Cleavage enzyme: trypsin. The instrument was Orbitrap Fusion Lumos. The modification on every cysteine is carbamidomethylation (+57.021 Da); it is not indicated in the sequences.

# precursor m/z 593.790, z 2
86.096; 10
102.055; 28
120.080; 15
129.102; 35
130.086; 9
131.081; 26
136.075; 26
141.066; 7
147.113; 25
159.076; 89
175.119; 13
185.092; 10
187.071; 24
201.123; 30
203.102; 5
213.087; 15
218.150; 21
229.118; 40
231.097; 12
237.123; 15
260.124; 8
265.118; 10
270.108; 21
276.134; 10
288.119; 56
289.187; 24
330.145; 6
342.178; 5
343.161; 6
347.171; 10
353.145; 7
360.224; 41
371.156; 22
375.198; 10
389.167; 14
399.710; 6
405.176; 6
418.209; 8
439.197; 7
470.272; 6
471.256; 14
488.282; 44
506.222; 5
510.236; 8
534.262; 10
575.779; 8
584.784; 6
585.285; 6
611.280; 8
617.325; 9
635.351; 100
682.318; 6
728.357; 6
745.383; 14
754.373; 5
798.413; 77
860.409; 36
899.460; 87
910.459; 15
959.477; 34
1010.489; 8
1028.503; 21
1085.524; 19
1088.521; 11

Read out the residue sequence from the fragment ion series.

The neutral mass of the precursor (m/z 593.790, 2+) is 1185.565 Da.

y ladder (C-terminus first), start = water + proton (19.018):
y1 147.113: +128.095 = K
y2 218.150: +71.037 = A
y3 289.187: +71.037 = A
y4 360.224: +71.037 = A
y5 488.282: +128.058 = Q
y6 635.351: +147.069 = F
y7 798.413: +163.062 = Y
y8 899.460: +101.047 = T
y9 1028.503: +129.043 = E
y10 1085.524: +57.021 = G
Subtracting the last y ion from MH+: 101.05 = T

b ladder, starting at 1.007 for a proton, read from the N-terminus:
b2 159.076: +158.069 = tentatively A + S, or G + T, order unknown
b3 288.119: +129.043 = E
b4 389.167: +101.048 = T

Peptide matched to the spectrum: TGETYFQAAAK, computed mass 1185.567 Da.

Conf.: confident, 99%
Annotation: 102.055 (Imm-E); 120.080 (Imm-F); 129.102 (y1-H2O); 130.086 (y1-NH3); 131.081 (a2); 136.075 (Imm-Y); 141.066 (b2-H2O); 147.113 (y1); 159.076 (b2); 187.071 (int GE); 201.123 (y2-NH3); 203.102 (int ET-CO); 213.087 (int ET-H2O); 218.150 (y2); 231.097 (int ET); 237.123 (int TY-CO); 260.124 (a3); 265.118 (int TY); 270.108 (b3-H2O); 276.134 (int FQ); 288.119 (b3); 289.187 (y3); 342.178 (int QAAA); 347.171 (int FQA); 360.224 (y4); 371.156 (b4-H2O); 389.167 (b4); 399.710 (y7++); 418.209 (int FQAA); 439.197 (int YFQ); 471.256 (y5-NH3); 488.282 (y5); 510.236 (int YFQA); 534.262 (y10-H2O++); 584.784 (parent-H2O++); 585.285 (parent-H2O++ isotope); 635.351 (y6); 798.413 (y7); 899.460 (y8); 1010.489 (y9-H2O); 1028.503 (y9); 1085.524 (y10)